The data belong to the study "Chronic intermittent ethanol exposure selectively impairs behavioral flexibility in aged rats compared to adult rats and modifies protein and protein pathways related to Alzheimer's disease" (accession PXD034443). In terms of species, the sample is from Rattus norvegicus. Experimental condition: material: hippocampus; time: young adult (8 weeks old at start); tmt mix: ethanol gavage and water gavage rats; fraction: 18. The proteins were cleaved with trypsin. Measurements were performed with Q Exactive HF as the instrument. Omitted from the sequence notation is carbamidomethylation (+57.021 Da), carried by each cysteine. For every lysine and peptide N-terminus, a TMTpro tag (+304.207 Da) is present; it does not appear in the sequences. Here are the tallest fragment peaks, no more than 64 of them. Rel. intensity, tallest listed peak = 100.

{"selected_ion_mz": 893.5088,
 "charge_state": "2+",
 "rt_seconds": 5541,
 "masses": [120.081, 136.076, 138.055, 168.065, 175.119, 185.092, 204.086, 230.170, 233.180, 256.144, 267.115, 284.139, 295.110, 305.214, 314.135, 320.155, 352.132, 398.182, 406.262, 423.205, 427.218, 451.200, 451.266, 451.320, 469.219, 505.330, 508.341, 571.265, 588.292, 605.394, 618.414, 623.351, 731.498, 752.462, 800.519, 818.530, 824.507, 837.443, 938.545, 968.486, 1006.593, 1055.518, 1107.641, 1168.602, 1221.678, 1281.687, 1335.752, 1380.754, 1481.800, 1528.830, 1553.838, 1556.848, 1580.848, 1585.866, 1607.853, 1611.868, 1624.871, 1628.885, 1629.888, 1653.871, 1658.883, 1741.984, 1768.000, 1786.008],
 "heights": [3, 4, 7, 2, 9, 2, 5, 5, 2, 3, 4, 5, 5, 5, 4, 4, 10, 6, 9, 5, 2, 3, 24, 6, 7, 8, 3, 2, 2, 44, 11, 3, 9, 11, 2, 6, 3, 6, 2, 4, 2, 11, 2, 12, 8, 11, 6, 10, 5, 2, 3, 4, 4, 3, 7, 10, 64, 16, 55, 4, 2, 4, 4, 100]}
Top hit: TVLLSMGTIDLYR, probability 99%
Precursor mass error: -0.0 ppm | Intensity explained: 41% | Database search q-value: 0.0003 | Protein's organism: Rattus norvegicus | Stretches of unproven order: I9-D10, L11-Y12
Fragment annotation:
175.119 → y1
451.266 → y3
837.443 → y7
968.486 → y8
1055.518 → y9
1168.602 → y10
1281.687 → y11
1380.754 → y12
406.262 → b1
505.330 → b2
618.414 → b3
731.498 → b4
818.530 → b5
1006.593 → b7
1107.641 → b8
1335.752 → b10
800.519 → b5-H2O
1786.008 → parent
136.076 → Imm-Y
305.214 → whole tag